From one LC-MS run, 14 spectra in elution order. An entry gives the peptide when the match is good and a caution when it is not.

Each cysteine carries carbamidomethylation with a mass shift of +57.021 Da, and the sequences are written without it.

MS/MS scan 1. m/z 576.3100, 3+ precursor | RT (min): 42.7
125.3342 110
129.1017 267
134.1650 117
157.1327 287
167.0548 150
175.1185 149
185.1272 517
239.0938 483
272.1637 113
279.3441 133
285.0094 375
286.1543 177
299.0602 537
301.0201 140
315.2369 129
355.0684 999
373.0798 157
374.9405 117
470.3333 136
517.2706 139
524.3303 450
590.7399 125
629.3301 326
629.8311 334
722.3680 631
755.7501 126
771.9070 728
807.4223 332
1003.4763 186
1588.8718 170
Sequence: LAVWVRPGTTEASSPR (90%)
Chemical formula: C76H123N23O23
Monoisotopic mass: 1725.9162 Da
Peak identities:
mz,ion
175.12,y1
517.27,y5
629.33,y12^2
722.37,y13^2
771.91,y14^2
807.42,y15^2
185.13,b2
157.13,a2
629.83,y12^2 13C

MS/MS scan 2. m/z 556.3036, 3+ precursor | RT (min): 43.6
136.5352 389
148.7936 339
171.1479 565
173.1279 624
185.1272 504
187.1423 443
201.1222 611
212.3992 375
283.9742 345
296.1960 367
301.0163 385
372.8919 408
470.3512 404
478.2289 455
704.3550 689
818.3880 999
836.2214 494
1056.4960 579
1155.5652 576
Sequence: VTIVVVTHNMQQAAR (90%)
Chemical formula: C71H123N23O21S
Monoisotopic mass: 1665.8985 Da
Peak identities:
mz,ion
704.36,y6
818.39,y7
478.23,y8^2
1056.50,y9
1155.57,y10
201.12,b2
296.20,b3-H2O
173.13,a2

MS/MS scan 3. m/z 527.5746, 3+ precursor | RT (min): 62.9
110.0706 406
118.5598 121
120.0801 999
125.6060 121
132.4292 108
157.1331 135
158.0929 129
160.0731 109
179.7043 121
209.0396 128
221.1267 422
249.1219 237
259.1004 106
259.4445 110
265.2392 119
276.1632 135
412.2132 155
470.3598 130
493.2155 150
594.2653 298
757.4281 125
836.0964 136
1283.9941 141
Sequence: TFFQSFTQTGCTR (90%)
Chemical formula: C69H101N19O22S
Monoisotopic mass: 1579.7089 Da
Peak identities:
mz,ion
276.16,y2
493.22,y4
594.27,y5
249.12,b2
158.09,y1-NH3
221.13,a2
120.08,immonium F

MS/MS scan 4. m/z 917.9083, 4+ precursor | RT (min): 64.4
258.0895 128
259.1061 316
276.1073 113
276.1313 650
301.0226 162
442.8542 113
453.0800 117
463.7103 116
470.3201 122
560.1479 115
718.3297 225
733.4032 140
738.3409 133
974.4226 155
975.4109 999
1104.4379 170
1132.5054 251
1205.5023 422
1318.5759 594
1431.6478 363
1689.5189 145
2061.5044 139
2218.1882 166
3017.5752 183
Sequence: FQQGFFSVSRPCGQCEGAGHIITEPCPTCQGR (60%)
Peak identities:
mz,ion
718.33,y6
975.41,y8
1104.44,y9
1205.50,y10
1318.58,y11
1431.65,y12
276.13,b2
259.11,b2-NH3
258.09,internal PC

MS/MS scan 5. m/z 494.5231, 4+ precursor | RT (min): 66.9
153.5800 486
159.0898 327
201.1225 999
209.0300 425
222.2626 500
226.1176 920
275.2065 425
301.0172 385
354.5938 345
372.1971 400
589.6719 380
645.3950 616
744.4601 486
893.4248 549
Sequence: VEWGHAVNPQLVADALKK (60%)
Peak identities:
mz,ion
275.21,y2
645.40,y6
744.46,y7
893.42,b8
201.12,a2
226.12,internal PQ
159.09,immonium W

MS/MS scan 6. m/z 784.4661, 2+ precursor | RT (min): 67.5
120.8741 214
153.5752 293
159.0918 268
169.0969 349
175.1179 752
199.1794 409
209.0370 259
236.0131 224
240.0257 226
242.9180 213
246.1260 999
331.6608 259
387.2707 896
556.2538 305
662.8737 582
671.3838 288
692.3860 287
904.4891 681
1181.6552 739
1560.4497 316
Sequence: LLPALRPAYADVLR (90%)
Chemical formula: C73H122N20O18
Monoisotopic mass: 1566.9246 Da
Peak identities:
mz,ion
175.12,y1
387.27,y3
904.49,y8
671.38,y12^2
1181.66,b11
662.87,y12-NH3^2
199.18,a2
169.10,internal PA

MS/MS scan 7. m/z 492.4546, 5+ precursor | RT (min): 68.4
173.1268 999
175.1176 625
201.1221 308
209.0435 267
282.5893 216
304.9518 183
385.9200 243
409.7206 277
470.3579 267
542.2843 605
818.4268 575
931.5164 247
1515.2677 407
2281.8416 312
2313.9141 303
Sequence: SLSAALDTHGKDFSPIYIHMVR (60%)
Peak identities:
mz,ion
175.12,y1
542.28,y4
818.43,y6
409.72,y6^2
931.52,y7
201.12,b2
173.13,a2

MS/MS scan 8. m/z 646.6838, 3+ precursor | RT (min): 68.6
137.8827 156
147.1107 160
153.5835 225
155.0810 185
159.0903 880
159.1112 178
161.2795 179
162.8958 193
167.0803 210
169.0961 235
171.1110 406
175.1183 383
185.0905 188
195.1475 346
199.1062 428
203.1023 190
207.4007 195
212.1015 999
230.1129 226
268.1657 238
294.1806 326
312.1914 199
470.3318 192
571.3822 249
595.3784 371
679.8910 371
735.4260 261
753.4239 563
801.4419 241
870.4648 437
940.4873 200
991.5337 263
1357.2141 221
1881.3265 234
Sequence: TPSFFTGSEVIKEAIRR (90%)
Chemical formula: C87H140N24O26
Monoisotopic mass: 1937.0371 Da
Peak identities:
mz,ion
175.12,y1
679.89,y12^2
753.42,y13^2
870.46,y15^2
199.11,b2
171.11,a2

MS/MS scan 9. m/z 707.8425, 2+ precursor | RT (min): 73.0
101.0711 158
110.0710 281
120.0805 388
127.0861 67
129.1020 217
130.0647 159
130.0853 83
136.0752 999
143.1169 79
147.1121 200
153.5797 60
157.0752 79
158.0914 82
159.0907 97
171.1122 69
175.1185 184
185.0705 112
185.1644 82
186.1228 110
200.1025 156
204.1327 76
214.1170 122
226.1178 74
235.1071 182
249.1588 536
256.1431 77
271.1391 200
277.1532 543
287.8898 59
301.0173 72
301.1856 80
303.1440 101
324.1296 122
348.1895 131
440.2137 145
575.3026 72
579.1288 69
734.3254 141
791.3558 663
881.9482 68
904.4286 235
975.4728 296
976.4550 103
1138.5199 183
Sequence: YLYAIGGGQMWR (90%)
Chemical formula: C66H95N17O16S
Monoisotopic mass: 1413.6863 Da
Peak identities:
mz,ion
175.12,y1
734.33,y6
791.36,y7
904.43,y8
975.47,y9
1138.52,y10
277.15,b2
440.21,b3
158.09,y1-NH3
249.16,a2
143.12,internal IG-CO
171.11,internal IG
235.11,internal YA
348.19,internal LYA
101.07,immonium Q
136.08,immonium Y
159.09,immonium W

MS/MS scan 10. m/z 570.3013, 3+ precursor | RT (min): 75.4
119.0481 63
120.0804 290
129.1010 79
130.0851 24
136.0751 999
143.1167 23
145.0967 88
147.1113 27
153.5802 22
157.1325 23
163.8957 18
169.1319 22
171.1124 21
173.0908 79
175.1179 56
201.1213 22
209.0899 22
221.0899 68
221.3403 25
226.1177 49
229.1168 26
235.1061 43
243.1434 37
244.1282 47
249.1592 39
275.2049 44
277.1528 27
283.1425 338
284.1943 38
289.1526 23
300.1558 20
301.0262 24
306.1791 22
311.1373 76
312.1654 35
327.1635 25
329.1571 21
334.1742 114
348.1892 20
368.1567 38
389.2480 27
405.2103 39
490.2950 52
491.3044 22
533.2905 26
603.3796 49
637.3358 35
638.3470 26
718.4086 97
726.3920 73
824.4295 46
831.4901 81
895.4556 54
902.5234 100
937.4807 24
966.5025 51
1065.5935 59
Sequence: YFYGLYAIDLTNKK (99%)
Chemical formula: C83H121N17O22
Monoisotopic mass: 1707.8872 Da
Peak identities:
mz,ion
147.11,y1
275.20,y2
389.25,y3
490.30,y4
603.38,y5
718.41,y6
831.49,y7
902.52,y8
1065.59,y9
533.29,y9^2
311.14,b2
129.10,y1-H2O
130.09,y1-NH3
283.14,a2
143.12,internal GL-CO
171.11,internal GL
201.12,internal ID-CO
221.09,internal YG
229.12,internal ID
235.11,internal YA
243.14,internal NK
249.16,internal LY-CO
277.15,internal LY
300.16,internal AID
334.17,internal YGL
348.19,internal LYA
368.16,internal FYG
405.21,internal GLYA
120.08,immonium F
136.08,immonium Y

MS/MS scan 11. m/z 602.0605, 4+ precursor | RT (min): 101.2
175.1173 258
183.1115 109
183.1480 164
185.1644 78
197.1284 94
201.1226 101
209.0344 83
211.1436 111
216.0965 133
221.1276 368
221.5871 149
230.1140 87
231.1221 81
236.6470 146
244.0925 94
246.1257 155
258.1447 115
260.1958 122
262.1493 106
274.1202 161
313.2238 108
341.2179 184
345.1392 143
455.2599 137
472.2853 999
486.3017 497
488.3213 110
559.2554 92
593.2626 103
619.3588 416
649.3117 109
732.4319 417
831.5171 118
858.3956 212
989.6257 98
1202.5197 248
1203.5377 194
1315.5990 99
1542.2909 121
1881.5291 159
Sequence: TFTEHEITQDLTSAVLFPLSR (90%)
Chemical formula: C108H169N27O35
Monoisotopic mass: 2404.2274 Da
Peak identities:
mz,ion
175.12,y1
262.15,y2
472.29,y4
236.65,y4^2
619.36,y5
732.43,y6
831.52,y7
858.40,b7
1202.52,b10
1315.60,b11
455.26,y4-NH3
593.26,b10-NH3^2
649.31,b11-H2O^2
221.13,a2
183.11,internal LS-H2O
183.15,internal PL-CO
201.12,internal LS
211.14,internal PL
216.10,internal QD-CO
230.11,internal TQ
244.09,internal QD
258.14,internal SAV
345.14,internal TQD

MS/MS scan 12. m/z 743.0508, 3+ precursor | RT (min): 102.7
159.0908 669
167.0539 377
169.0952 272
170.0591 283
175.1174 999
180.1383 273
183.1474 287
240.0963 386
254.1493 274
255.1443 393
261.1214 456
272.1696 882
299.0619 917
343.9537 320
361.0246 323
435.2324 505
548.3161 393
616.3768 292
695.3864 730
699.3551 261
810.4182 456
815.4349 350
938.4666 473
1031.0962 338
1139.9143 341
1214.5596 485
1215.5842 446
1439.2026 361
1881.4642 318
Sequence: VGLTPSPYVVFEQDFLYPR (90%)
Chemical formula: C107H155N23O29
Monoisotopic mass: 2226.1361 Da
Peak identities:
mz,ion
175.12,y1
272.17,y2
435.23,y3
548.32,y4
695.39,y5
810.42,y6
938.47,y7
1214.56,y9
815.43,b8
255.14,y2-NH3
261.12,internal PY

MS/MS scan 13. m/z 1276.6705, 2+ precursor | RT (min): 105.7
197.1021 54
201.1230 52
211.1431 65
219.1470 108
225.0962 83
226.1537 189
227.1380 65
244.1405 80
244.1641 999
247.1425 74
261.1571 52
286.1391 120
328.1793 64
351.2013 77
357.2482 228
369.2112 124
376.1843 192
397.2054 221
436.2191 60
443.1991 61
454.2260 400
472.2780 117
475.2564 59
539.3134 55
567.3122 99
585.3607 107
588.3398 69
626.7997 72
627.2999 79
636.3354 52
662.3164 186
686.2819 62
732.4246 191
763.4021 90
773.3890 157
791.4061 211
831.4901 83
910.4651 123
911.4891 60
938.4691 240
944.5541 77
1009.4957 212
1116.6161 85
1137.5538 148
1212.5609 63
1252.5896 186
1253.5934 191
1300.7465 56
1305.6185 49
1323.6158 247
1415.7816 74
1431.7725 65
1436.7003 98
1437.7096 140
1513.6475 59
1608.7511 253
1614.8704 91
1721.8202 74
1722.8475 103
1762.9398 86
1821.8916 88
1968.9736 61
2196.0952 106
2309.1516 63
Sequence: [Gln->pyro-Glu]-QATIGISHFAQDALGDIVFLDLPK (99%)
Chemical formula: C118H182N28O35
Monoisotopic mass: 2551.3322 Da
Peak identities:
mz,ion
244.16,y2
357.25,y3
472.28,y4
585.36,y5
732.42,y6
831.49,y7
1116.62,y10
1300.75,y12
1415.78,y13
1614.87,y15
397.21,b4
454.23,b5
567.31,b6
791.41,b8
938.47,b9
1009.50,b10
1137.55,b11
1252.59,b12
626.80,b12^2
1323.62,b13
662.32,b13^2
1436.70,b14
1608.75,b16
1721.82,b17
2196.10,b21
2309.15,b22
226.15,y2-H2O
227.14,y2-NH3
763.40,y14-H2O^2
1968.97,y18-NH3
436.22,b5-H2O
636.34,b7-H2O
773.39,b8-H2O
1305.62,b13-H2O
369.21,a4
539.31,a6
197.10,internal SH-CO
201.12,internal IS
211.14,internal LP
219.15,internal VF-CO
225.10,internal SH
247.14,internal VF
261.16,internal FL
286.14,internal LGD
376.18,internal FLD
443.20,internal SHFA
627.30,b12^2 13C
1253.59,b12 13C
1437.71,b14 13C

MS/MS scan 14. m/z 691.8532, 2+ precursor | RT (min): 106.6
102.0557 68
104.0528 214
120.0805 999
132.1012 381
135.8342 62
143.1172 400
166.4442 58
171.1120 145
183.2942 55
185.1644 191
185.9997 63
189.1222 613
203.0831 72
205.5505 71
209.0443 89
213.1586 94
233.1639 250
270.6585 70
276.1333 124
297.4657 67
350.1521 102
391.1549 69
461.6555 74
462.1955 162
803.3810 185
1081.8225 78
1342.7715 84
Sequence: VLEDFQAMFLGL (90%)
Chemical formula: C65H99N13O18S
Monoisotopic mass: 1381.6952 Da
Peak identities:
mz,ion
132.10,y1
189.12,y2
213.16,b2
803.38,b7
171.11,y2-H2O
185.16,a2
203.08,internal AM
276.13,internal FQ
350.15,internal AMF
462.20,internal DFQA
102.06,immonium E
104.05,immonium M
120.08,immonium F

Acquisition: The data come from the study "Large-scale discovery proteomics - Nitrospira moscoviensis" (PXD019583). The sample analysed here came from Nitrospira moscoviensis. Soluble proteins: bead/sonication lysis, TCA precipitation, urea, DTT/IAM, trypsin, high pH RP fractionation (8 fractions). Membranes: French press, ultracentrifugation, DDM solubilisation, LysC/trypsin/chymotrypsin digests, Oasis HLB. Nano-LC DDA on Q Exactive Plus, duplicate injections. The sample was digested using trypsin.